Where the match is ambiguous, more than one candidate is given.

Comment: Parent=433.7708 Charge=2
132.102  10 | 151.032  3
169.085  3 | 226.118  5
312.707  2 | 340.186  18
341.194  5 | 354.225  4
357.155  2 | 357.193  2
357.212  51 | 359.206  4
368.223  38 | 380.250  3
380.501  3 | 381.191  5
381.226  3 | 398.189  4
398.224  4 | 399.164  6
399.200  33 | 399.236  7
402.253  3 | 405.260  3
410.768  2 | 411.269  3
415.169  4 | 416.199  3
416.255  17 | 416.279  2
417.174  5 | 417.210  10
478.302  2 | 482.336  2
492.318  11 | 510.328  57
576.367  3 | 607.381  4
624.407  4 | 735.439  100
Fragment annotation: 735.439 -> b7, 510.328 -> b5, 357.212 -> y3, 340.186 -> y3-NH3, 492.318 -> b5-H2O, 132.102 -> y1, 226.118 -> int. PQ, 607.381 -> b6, 482.336 -> a5
Top hit: LPVSLPQI
Reliability: moderate
Next best: TVPVLPAGI [very weak]
Observed mass: 865.527 Da

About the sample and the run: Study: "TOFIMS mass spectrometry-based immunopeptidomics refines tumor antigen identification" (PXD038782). Derived from Homo sapiens. The sample: extract: HLA ligand immunoaffinity purification; method: Orbitrap Fusion Lumos DDA. Undigested sample; no protease applied. Fragmentation was done with CID.